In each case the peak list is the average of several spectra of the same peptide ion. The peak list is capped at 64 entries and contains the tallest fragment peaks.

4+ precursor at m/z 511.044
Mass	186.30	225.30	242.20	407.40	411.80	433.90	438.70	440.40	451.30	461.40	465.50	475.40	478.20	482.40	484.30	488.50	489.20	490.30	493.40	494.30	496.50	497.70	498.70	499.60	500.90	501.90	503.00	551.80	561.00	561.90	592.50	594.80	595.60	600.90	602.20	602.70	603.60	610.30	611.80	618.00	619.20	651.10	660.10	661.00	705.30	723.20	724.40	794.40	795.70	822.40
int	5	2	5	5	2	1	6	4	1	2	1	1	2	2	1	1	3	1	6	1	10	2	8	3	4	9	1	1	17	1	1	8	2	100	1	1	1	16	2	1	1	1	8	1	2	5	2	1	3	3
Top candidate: LQPLGTIVVEDTRPPHLR (0.99)
Intensity explained: 68%
Order not shown by the fragments: L1-Q2, P3-L4, G5-I7, T12-R18
Fragment annotation: 242.20 [b2], 438.70 [y7++], 440.40 [y11+++], 496.50 [y8++], 561.00 [y9++], 594.80 [y16-H2O+++], 600.90 [y16+++], 610.30 [b6 or y10++], 660.10 [y11++], 723.20 [b7], 795.70 [y14++], 822.40 [b8]

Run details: The biological material was derived from Schizosaccharomyces pombe. Frag. method: CID. The fragment scans are low resolution (about ±0.5 m/z).